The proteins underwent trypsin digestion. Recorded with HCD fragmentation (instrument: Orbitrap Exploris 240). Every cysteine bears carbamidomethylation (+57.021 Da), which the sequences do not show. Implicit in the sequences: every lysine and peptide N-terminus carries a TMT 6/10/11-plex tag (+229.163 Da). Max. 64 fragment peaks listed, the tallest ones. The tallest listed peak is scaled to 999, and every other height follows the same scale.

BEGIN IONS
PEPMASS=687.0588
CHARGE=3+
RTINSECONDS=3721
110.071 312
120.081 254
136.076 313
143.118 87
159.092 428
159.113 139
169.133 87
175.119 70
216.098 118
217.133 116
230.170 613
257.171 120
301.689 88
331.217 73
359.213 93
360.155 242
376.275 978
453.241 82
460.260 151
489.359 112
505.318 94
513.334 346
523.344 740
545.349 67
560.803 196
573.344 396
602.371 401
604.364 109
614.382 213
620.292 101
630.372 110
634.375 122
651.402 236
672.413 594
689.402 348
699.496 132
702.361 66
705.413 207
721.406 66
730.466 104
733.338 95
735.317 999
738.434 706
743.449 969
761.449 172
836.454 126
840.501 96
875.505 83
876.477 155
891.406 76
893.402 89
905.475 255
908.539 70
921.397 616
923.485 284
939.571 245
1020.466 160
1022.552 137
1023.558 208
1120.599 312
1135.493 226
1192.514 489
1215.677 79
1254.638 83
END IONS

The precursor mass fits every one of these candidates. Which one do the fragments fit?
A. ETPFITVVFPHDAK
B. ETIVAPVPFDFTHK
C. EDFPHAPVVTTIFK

ETIVAPVPFDFTHK, candidate B.

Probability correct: 99%
Explained peaks:
376.275,y1
743.449,b5
230.170,cleaved tag
672.413,b4
573.344,b3
513.334,y2
1120.599,y7
110.071,imm H
120.081,imm F
939.571,b7
360.155,int PFD
614.382,y3
560.803,y7^2+
761.449,y4
876.477,y5
460.260,b2
257.171,y2^2+
840.501,b6
359.213,b1
331.217,a1
545.349,a3